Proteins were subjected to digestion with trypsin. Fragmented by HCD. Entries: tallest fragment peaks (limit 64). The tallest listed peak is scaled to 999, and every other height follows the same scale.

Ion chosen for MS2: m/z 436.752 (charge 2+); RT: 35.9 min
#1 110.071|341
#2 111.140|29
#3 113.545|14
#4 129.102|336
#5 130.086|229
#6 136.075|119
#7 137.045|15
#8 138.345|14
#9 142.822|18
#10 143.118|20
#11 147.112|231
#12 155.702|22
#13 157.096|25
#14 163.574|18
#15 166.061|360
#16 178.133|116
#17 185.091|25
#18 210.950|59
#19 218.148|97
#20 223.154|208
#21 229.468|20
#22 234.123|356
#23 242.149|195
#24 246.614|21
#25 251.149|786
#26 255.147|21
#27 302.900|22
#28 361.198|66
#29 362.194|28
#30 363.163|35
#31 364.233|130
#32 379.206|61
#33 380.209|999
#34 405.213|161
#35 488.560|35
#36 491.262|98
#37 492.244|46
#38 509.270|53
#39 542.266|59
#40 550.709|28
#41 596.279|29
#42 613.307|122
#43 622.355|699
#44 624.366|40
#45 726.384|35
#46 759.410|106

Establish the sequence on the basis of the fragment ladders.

In neutral form, the 2+ precursor at m/z 436.752 has a mass of 871.489 Da.

Reading from the C-terminal end, the y series starts at water plus a proton (19.018):
y1 147.112: +128.094 = K
y2 218.148: +71.036 = A
y4 509.270: +291.122 = a gap consistent with Q + Y
y5 622.355: +113.085 = L/I
y6 759.410: +137.055 = H
What remains between the final y ion and the whole peptide (MH+)? 113.09 = L/I

In the b series, reading runs from the N-terminus and begins at a proton (1.007):
b2 251.149: +250.142 = a gap consistent with H + L/I
b3 364.233: +113.084 = L/I
b(n) 726.384: +362.151 = a gap (residues unknown)
What is left from the last b ion to MH+ less water: 128.10 = K

Combined: LHL[gap 291.122]AK. These steps give only the mass of each gap. Each L may be isoleucine.

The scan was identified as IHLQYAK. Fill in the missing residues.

QY accounts for the 291.122 gap (calc. 291.122).
Whole peptide: calculated 871.492 Da, measured 871.489.

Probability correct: 0.98
Peak assignments: 110.07 [Imm-H] | 129.10 [y1-H2O+] | 130.09 [y1-NH3+] | 136.08 [Imm-Y] | 147.11 [y1+] | 218.15 [y2+] | 223.15 [a2+] | 242.15 [int(LQ)] | 251.15 [b2+] | 363.16 [int(QYA)] | 364.23 [b3+] | 379.21 [int(HLQ)] | 380.21 [y6++] | 405.21 [int(LQY)] | 491.26 [y4-H2O+] | 492.24 [y4-NH3+] | 509.27 [y4+] | 542.27 [int(HLQY)] | 622.36 [y5+] | 726.38 [b6+] | 759.41 [y6+]